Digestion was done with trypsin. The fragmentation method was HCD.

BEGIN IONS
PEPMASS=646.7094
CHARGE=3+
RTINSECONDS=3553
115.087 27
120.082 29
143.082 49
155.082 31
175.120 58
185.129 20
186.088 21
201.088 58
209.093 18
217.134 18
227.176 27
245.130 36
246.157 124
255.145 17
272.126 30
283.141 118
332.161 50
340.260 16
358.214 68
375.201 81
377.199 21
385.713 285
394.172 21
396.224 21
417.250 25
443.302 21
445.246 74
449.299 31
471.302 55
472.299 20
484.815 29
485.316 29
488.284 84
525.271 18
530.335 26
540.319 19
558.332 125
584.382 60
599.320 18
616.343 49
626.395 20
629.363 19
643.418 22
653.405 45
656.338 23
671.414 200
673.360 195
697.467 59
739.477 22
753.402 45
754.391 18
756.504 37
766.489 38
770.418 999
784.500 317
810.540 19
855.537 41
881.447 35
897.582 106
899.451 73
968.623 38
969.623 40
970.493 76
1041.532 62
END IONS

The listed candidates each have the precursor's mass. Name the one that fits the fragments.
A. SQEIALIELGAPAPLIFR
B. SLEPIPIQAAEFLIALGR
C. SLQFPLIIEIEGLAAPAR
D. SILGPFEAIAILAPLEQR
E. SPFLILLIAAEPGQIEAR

Option E: SPFLILLIAAEPGQIEAR. The matched b and y ions number 1 for A, 1 for B, 2 for C, 1 for D and 17 for E.

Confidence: 0.99
Fragment assignments: y7 at 770.418 | b7 at 784.500 | y7++ at 385.713 | b6 at 671.414 | y6 at 673.360 | b5 at 558.332 | y2 at 246.157 | internal PGQ at 283.141 | b8 at 897.582 | y4 at 488.284 | y3 at 375.201 | y9 at 970.493 | b4 at 445.246 | internal PFL at 358.214 | y10 at 1041.532 | internal PFLIL at 584.382 | internal PFLILL at 697.467 | y1 at 175.120 | internal AE at 201.088 | b3 at 332.161 | internal AA at 143.082 | y5 at 616.343 | b6-H2O at 653.405 | b9 isotope at 969.623 | b7-H2O at 766.489 | b9 at 968.623 | a7 at 756.504 | internal PF at 245.130 | y8-H2O at 881.447 | internal PG at 155.082 | internal AAE at 272.126 | immonium F at 120.082 | internal LI at 227.176 | internal AA-CO at 115.087 | a5 at 530.335 | a4 at 417.250 | y6-NH3 at 656.338 | a6 at 643.418 | y7-NH3++ at 377.199 | internal PGQI at 396.224 | internal GQ at 186.088 | internal IA at 185.129 | b5-H2O at 540.319 | y5-NH3 at 599.320 | internal PGQIE at 525.271 | internal PF-CO at 217.134 | internal LIL at 340.260